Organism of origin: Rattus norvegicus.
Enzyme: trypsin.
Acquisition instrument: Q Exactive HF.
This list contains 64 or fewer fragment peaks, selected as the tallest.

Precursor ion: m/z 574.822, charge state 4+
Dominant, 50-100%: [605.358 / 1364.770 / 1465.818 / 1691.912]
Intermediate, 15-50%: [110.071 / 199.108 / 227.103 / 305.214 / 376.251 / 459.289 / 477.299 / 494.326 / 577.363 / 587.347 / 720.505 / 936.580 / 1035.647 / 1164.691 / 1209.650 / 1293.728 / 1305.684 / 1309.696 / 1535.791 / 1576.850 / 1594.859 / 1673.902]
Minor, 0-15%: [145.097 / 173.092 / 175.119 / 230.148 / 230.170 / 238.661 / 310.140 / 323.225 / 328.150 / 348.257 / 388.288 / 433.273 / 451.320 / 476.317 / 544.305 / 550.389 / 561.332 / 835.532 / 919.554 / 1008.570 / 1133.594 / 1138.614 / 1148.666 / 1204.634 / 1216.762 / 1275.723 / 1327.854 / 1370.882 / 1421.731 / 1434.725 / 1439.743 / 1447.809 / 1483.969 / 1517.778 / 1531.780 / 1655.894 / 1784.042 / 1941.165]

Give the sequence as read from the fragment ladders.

Taking the precursor at m/z 574.822 with its charge of 4+, we get a neutral mass of 2295.259 Da.

The y ions, taken from the C-terminus, build up from water plus a proton (19.018):
y1 175.119: +156.101 = R
y3 720.505: +545.386 = possibly K(+304.21) + L/I
y4 835.532: +115.027 = D
y5 936.580: +101.048 = T
y6 1035.647: +99.067 = V
y7 1164.691: +129.044 = E
y8 1293.728: +129.037 = E
y9 1364.770: +71.042 = A
y10 1465.818: +101.048 = T
y11 1594.859: +129.041 = E
y12 1691.912: +97.053 = P
Delta (MH+ - last y): 604.35 = a stretch of undetermined residues

Reading the b ions from the N-terminus, with a proton (1.007) as the start:
b1 376.251: +375.244 = A with the terminal +304.21
b2 477.299: +101.048 = T
b3 605.358: +128.059 = Q

That gives [TMTpro]-ATQPETAEEVTD<545.386>R; these steps do not settle the rest.

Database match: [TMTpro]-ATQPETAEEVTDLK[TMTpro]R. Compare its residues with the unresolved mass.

- LK[TMTpro]: calculated 545.386, observed 545.386
Its calculated mass is 2295.257 Da, and the precursor gives 2295.259.

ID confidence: 0.99
Annotated peaks: TA-CO internal (145.097), TA internal (173.092), y1+ (175.119), PE-CO internal (199.108), PE internal (227.103), tag ion (305.214), PET-H2O internal (310.140), PET internal (328.150), a1+ (348.257), b1+ (376.251), b2-H2O+ (459.289), b2+ (477.299), a3+ (577.363), b3-H2O+ (587.347), b3+ (605.358), y3+ (720.505), y4+ (835.532), y5-NH3+ (919.554), y5+ (936.580), y6+ (1035.647), y7+ (1164.691), y8-H2O+ (1275.723), y8+ (1293.728), y9+ (1364.770), y10-H2O+ (1447.809), y10+ (1465.818), y11-H2O+ (1576.850), y11+ (1594.859), y12-H2O+ (1673.902), y12+ (1691.912)